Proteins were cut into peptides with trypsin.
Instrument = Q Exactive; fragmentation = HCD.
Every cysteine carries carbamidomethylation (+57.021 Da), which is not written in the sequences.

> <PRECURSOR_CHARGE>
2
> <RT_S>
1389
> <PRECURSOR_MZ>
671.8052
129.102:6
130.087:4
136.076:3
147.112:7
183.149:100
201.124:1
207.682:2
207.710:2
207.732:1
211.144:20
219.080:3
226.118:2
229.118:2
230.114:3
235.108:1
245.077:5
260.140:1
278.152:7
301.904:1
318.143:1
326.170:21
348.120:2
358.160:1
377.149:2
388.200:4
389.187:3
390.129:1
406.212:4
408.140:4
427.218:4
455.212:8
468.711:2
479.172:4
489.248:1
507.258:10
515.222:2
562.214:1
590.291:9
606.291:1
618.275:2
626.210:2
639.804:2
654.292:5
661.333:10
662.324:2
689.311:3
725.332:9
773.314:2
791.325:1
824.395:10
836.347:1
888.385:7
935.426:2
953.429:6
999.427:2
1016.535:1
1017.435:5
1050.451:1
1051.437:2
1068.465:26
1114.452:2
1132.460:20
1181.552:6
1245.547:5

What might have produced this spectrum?
PIDEYAM[+15.9949]TQMK
Est. probability: 99%

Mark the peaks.
129.102 → y1-18
130.087 → y1-17
136.076 → imm(Y)
147.112 → y1
183.149 → a2
201.124 → internal ID-28
211.144 → b2
219.080 → internal AM[+15.9949]
229.118 → internal ID
230.114 → internal TQ
235.108 → internal YA
245.077 → internal DE
260.140 → y2-18
278.152 → y2
326.170 → b3
358.160 → internal IDE
377.149 → internal M[+15.9949]TQ
388.200 → y3-18
389.187 → y3-17
390.129 → internal DEY-18
406.212 → y3
408.140 → internal DEY
427.218 → a4
455.212 → b4
479.172 → internal DEYA
489.248 → y4-18
507.258 → y4
590.291 → y5-64
618.275 → b5
639.804 → p-64^2+
654.292 → y5
661.333 → y6-64
689.311 → b6
725.332 → y6
824.395 → y7-64
836.347 → b7
888.385 → y7
999.427 → y8-18
1017.435 → y8
1068.465 → y9-64
1114.452 → y9-18
1132.460 → y9
1181.552 → y10-64
1245.547 → y10

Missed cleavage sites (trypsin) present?
It has none.

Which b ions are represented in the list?
b2, b3, b4, b5, b6 and b7.

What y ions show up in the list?
y1, y2, y3, y4, y5, y6, y7, y8, y9 and y10.

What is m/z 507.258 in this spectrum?
m/z 507.258: y4, the last 4 residues (TQMK), charge 1+.